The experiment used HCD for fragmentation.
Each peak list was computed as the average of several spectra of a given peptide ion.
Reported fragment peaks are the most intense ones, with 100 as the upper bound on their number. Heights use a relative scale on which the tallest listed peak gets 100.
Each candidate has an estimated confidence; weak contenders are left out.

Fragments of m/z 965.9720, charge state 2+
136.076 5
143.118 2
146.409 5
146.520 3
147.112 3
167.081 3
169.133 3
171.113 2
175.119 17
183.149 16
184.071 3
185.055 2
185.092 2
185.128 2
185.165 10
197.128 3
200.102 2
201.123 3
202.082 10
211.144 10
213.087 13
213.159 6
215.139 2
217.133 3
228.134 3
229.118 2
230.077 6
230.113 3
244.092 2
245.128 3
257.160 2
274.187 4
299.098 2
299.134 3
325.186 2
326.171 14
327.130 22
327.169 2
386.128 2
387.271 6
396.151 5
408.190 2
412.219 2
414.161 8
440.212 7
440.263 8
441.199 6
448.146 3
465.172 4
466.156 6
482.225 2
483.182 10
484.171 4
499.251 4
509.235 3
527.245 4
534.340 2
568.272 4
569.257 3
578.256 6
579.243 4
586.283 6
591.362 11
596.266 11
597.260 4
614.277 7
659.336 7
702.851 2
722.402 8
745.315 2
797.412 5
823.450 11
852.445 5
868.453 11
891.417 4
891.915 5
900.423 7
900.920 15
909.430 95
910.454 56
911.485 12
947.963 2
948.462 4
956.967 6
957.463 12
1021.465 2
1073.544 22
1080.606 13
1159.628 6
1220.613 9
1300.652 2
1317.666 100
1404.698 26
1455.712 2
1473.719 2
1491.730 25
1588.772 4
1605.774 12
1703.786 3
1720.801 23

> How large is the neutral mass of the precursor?
Mass (neutral) 1929.929 Da, computed as (m/z − 1.00728) × 2.

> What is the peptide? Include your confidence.
1. LPN(deam)NSSPFYSTMGFLVR 95%

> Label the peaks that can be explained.
136.076 [Y immonium], 167.081 [internal-SP-H2O], 175.119 [y1], 183.149 [a2], 184.071 [internal-NS-H2O], 185.092 [internal-SP], 185.165 [internal-LV-CO], 202.082 [internal-NS], 211.144 [b2], 213.087 [internal-PN(deam)], 213.159 [internal-LV], 217.133 [internal-PF-CO], 230.077 [internal-N(deam)N], 245.128 [internal-PF], 257.160 [y2-NH3], 274.187 [y2], 326.171 [b3], 327.130 [internal-PN(deam)N], 327.169 [b3 iso1], 387.271 [y3], 408.190 [internal-PFY], 412.219 [a4], 414.161 [internal-PN(deam)NS], 440.212 [b4], 499.251 [a5], 509.235 [b5-H2O], 527.245 [b5], 534.340 [y4], 586.283 [a6], 591.362 [y5], 596.266 [b6-H2O], 597.260 [b6-H2O iso1], 614.277 [b6], 659.336 [y11^2], 702.851 [y12^2], 722.402 [y6], 823.450 [y7], 900.423 [y16-H2O^2], 900.920 [y16-NH3^2], 909.430 [y16^2], 956.967 [prec-H2O^2], 957.463 [prec-NH3^2], 1021.465 [b9], 1073.544 [y9], 1220.613 [y10], 1317.666 [y11], 1404.698 [y12], 1473.719 [y13-H2O], 1491.730 [y13], 1605.774 [y14], 1703.786 [y15-NH3], 1720.801 [y15]